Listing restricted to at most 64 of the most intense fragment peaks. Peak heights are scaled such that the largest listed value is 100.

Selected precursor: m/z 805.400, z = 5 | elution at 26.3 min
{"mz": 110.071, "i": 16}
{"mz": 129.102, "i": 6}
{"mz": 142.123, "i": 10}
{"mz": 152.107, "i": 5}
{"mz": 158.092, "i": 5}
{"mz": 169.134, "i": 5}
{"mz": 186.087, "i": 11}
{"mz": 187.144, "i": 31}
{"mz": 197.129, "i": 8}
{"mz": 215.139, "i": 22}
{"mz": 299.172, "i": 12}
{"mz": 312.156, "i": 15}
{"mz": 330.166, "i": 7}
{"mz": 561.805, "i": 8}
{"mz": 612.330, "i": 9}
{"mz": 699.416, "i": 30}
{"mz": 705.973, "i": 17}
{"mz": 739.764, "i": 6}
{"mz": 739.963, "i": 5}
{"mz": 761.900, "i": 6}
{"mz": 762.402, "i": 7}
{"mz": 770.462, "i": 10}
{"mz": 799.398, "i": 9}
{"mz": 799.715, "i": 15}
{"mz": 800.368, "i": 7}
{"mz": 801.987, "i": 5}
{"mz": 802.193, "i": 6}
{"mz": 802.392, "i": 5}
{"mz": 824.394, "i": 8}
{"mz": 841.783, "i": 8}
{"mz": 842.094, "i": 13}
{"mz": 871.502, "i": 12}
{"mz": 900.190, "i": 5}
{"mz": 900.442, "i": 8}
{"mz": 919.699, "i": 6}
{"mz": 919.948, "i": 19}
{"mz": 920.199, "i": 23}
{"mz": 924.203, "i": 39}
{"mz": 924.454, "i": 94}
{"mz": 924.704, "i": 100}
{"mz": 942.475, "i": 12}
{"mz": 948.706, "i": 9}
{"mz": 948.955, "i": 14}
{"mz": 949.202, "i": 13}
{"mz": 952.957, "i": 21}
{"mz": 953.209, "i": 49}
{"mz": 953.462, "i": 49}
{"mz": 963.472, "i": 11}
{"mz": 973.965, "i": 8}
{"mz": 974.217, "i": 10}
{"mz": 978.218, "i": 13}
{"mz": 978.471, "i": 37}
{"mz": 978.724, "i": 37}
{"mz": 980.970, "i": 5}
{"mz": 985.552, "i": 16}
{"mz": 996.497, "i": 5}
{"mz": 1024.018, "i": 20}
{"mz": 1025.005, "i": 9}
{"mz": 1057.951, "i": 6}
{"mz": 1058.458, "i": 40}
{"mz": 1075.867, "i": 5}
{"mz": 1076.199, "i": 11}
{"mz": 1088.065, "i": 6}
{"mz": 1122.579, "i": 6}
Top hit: LTDPSFHHTVYMAPNHKYFVDVAETHNTAPVTNLR
ID confidence: 90%
Mods: none | Formula: C181H268N50O53S | Intensity explained: 28% | Bond coverage: 15 of 34 | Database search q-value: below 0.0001 | Source protein: Dipeptidyl-peptidase IV (Celly_3275, F0RF75) | Order not shown by the fragments: L1-T2, P4-H7, H8-T9, Y11-H16, F19-D21, V22-E24, P30-R35
Peak annotations:
{"mz": 110.071, "i": 16} (H immonium)
{"mz": 129.102, "i": 6} (none)
{"mz": 142.123, "i": 10} (none)
{"mz": 152.107, "i": 5} (none)
{"mz": 158.092, "i": 5} (y1-NH3+)
{"mz": 169.134, "i": 5} (none)
{"mz": 186.087, "i": 11} (none)
{"mz": 187.144, "i": 31} (a2+)
{"mz": 197.129, "i": 8} (b2-H2O+)
{"mz": 215.139, "i": 22} (b2+)
{"mz": 299.172, "i": 12} (none)
{"mz": 312.156, "i": 15} (b3-H2O+)
{"mz": 330.166, "i": 7} (b3+)
{"mz": 561.805, "i": 8} (y10++)
{"mz": 612.330, "i": 9} (y11++)
{"mz": 699.416, "i": 30} (y6+)
{"mz": 705.973, "i": 17} (none)
{"mz": 739.764, "i": 6} (none)
{"mz": 739.963, "i": 5} (none)
{"mz": 761.900, "i": 6} (y14++)
{"mz": 762.402, "i": 7} (y14++ M+1)
{"mz": 770.462, "i": 10} (y7+)
{"mz": 799.398, "i": 9} (none)
{"mz": 799.715, "i": 15} (none)
{"mz": 800.368, "i": 7} (none)
{"mz": 801.987, "i": 5} (parent-NH3^5)
{"mz": 802.193, "i": 6} (parent-NH3^5 M+1)
{"mz": 802.392, "i": 5} (parent-NH3^5 M+2)
{"mz": 824.394, "i": 8} (none)
{"mz": 841.783, "i": 8} (none)
{"mz": 842.094, "i": 13} (none)
{"mz": 871.502, "i": 12} (y8+)
{"mz": 900.190, "i": 5} (none)
{"mz": 900.442, "i": 8} (none)
{"mz": 919.699, "i": 6} (none)
{"mz": 919.948, "i": 19} (none)
{"mz": 920.199, "i": 23} (none)
{"mz": 924.203, "i": 39} (none)
{"mz": 924.454, "i": 94} (none)
{"mz": 924.704, "i": 100} (none)
{"mz": 942.475, "i": 12} (y17++)
{"mz": 948.706, "i": 9} (none)
{"mz": 948.955, "i": 14} (none)
{"mz": 949.202, "i": 13} (none)
{"mz": 952.957, "i": 21} (none)
{"mz": 953.209, "i": 49} (none)
{"mz": 953.462, "i": 49} (none)
{"mz": 963.472, "i": 11} (y25+++)
{"mz": 973.965, "i": 8} (none)
{"mz": 974.217, "i": 10} (none)
{"mz": 978.218, "i": 13} (none)
{"mz": 978.471, "i": 37} (none)
{"mz": 978.724, "i": 37} (none)
{"mz": 980.970, "i": 5} (none)
{"mz": 985.552, "i": 16} (y9+)
{"mz": 996.497, "i": 5} (y26+++)
{"mz": 1024.018, "i": 20} (y18++)
{"mz": 1025.005, "i": 9} (none)
{"mz": 1057.951, "i": 6} (none)
{"mz": 1058.458, "i": 40} (none)
{"mz": 1075.867, "i": 5} (y28+++)
{"mz": 1076.199, "i": 11} (y28+++ M+1)
{"mz": 1088.065, "i": 6} (y19++)
{"mz": 1122.579, "i": 6} (none)

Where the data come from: Organisms in this study: Cellulophaga lytica and Pseudosulfitobacter pseudonitzschiae. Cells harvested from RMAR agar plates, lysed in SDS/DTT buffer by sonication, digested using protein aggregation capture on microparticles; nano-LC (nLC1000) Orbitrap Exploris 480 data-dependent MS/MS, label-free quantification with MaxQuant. The sample: material: cells from agar colonies; medium: RMAR agar (1.2% agar). The sample was digested using trypsin. MS2 spectra: HCD, acquired on Orbitrap Exploris 480.